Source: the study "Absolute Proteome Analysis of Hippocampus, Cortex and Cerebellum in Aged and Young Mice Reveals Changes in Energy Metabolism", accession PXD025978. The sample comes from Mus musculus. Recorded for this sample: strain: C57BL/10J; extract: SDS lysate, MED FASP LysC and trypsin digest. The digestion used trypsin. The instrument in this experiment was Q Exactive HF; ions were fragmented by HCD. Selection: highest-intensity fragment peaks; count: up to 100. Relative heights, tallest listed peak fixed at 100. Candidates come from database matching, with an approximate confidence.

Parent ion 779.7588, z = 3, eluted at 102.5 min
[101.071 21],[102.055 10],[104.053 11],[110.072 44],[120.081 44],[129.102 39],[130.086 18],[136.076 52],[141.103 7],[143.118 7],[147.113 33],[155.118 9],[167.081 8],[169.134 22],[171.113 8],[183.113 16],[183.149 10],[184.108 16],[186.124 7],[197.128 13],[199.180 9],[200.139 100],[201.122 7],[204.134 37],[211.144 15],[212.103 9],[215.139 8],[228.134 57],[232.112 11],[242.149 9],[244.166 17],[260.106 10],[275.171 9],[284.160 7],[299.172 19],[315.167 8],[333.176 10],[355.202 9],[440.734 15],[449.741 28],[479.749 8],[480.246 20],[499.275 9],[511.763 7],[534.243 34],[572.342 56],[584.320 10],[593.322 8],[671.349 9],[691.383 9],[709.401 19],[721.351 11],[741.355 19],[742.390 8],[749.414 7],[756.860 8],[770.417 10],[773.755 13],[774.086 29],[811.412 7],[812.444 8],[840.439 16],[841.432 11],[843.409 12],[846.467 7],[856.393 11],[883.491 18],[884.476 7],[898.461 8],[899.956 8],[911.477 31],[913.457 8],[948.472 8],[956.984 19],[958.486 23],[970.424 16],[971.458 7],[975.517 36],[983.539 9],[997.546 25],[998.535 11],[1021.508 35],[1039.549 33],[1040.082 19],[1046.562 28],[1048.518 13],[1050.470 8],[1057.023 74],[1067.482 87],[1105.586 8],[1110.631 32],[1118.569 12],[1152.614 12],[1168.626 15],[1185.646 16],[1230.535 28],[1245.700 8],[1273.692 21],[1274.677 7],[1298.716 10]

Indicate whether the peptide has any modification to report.
No, none to report.

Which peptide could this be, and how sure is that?
1. QMLGERLFPLIQAMHPSLAGK, probability 99%

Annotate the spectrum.
- 147.113: y1+
- 204.134: y2+
- 275.171: y3+
- 572.342: y6+
- 709.401: y7+
- 355.202: y7++
- 840.439: y8+
- 911.477: y9+
- 1039.549: y10+
- 1152.614: y11+
- 260.106: b2+
- 975.517: b8+
- 1185.646: b10+
- 593.322: b10++
- 1298.716: b11+
- 749.414: b13++
- 129.102: y1-H2O+
- 130.086: y1-NH3+
- 186.124: y2-H2O+
- 691.383: y7-H2O+
- 1021.508: y10-H2O+
- 511.763: y10-NH3++
- 811.412: b7-NH3+
- 958.486: b8-NH3+
- 479.749: b8-NH3++
- 1168.626: b10-NH3+
- 584.320: b10-H2O++
- 101.071: a1+
- 232.112: a2+
- 773.755: precursor-H2O+++
- 774.086: precursor-NH3+++
- 242.149: int LAG
- 102.055: imm E
- 104.053: imm M
- 110.072: imm H
- 120.081: imm F